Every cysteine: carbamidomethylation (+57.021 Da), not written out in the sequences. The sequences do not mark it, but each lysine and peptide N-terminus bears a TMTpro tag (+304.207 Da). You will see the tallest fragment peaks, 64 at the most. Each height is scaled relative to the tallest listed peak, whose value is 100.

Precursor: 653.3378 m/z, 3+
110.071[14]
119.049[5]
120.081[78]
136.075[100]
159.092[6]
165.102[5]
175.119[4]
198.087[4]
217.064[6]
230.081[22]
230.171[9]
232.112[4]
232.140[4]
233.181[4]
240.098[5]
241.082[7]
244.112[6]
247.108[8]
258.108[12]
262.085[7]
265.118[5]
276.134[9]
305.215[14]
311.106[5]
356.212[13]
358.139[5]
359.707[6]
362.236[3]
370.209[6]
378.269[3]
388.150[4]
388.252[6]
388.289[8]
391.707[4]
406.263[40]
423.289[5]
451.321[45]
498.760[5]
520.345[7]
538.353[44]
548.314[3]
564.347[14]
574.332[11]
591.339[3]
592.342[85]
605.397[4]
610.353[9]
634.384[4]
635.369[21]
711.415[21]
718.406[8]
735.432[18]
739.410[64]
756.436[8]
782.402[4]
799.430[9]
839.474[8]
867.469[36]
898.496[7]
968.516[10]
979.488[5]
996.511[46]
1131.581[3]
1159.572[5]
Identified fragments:
| m/z | ion |
|---|---|
| 120.081 | imm F |
| 136.075 | imm Y |
| 159.092 | imm W |
| 240.098 | internal QE-H2O |
| 258.108 | internal QE |
| 262.085 | internal M[Oxidation]N |
| 276.134 | internal FQ |
| 305.215 | cleaved tag |
| 311.106 | internal YM[Oxidation] |
| 378.269 | a1 |
| 391.707 | y4-NH3^2 |
| 406.263 | b1 |
| 451.321 | y1 |
| 520.345 | y2-H2O |
| 538.353 | y2 |
| 564.347 | a2 |
| 574.332 | b2-H2O |
| 592.342 | b2 |
| 634.384 | y3-H2O |
| 635.369 | y3-NH3 |
| 711.415 | a3 |
| 735.432 | y4-CH4SO |
| 739.410 | b3 |
| 782.402 | y4-NH3 |
| 799.430 | y4 |
| 839.474 | a4 |
| 867.469 | b4 |
| 898.496 | y5-CH4SO |
| 968.516 | a5 |
| 979.488 | b5-NH3 |
| 996.511 | b5 |
| 1131.581 | a6 |
| 1159.572 | b6 |
Match: TWFQEYM[Oxidation]NSK (near certain, 99%)
Calculated mass: 1956.9901 Da; Error: +0.8 ppm; Bond coverage: 8 of 9; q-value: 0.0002; Protein match: Nuclear pore complex protein Nup93 (NUP93, Q8N1F7); Observed mass: 1956.992 Da

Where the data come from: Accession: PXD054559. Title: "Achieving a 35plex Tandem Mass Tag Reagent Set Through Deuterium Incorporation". In terms of species, the sample is from Homo sapiens. Cell lysis in 8 M urea/EPPS, reduction (TCEP), alkylation (iodoacetamide), chloroform-methanol precipitation, Lys-C/trypsin digestion, TMTpro/TMTproD labelling with bridge channel, pooling, Sep-Pak desalting; Orbitrap Exploris 480 / Eclipse LC-MS/MS. Sample details: material: cells. The peptides come from proteins digested with trypsin. For these spectra the fragmentation method was HCD.